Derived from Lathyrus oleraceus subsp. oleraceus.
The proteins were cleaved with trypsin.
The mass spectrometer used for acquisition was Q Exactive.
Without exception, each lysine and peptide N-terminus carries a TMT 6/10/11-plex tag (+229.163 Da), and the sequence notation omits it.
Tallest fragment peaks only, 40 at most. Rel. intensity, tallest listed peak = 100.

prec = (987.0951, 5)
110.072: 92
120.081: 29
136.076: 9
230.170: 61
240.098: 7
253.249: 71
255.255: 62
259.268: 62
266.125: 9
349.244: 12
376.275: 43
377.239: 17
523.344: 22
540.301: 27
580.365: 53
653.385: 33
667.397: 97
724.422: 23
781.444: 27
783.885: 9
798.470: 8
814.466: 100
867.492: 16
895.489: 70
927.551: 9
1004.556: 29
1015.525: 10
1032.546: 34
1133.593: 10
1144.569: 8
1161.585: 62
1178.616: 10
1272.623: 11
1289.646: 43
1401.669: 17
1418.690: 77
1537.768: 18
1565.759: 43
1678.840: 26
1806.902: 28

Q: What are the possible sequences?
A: FYLAGNHEQEFLQYQHQQGGKQEQENEGNNIFSGFK
How sure: very high, 99%

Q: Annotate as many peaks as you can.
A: 814.47: y5 | 667.40: y4 | 110.07: immonium H | 1418.69: b10 | 895.49: b6 | 1161.59: b8 | 230.17: intact tag | 580.37: y3 | 1565.76: b11 | 1289.65: b9 | 376.28: y1 | 1032.55: b7 | 653.39: b3 | 1004.56: a7 | 120.08: immonium F | 1806.90: b13 | 781.44: b5 | 540.30: b2 | 1678.84: b12 | 724.42: b4 | 523.34: y2 | 1537.77: a11 | 1401.67: b10-17 | 377.24: b1 | 867.49: a6 | 349.24: a1 | 1272.62: b9-17 | 1133.59: a8 | 1015.53: b7-17 | 783.89: y12-18^2 | 927.55: y6 | 136.08: immonium Y | 266.13: internal QH | 1144.57: b8-17

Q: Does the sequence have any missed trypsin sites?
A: n = 1; after K21.

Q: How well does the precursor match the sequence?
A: Calculation gives m/z 987.0934, hence an error of +1.7 ppm.

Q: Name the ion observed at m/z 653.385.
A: The peak at m/z 653.385 comes from b3, that is, the first 3 residues (FYL), charge 1+.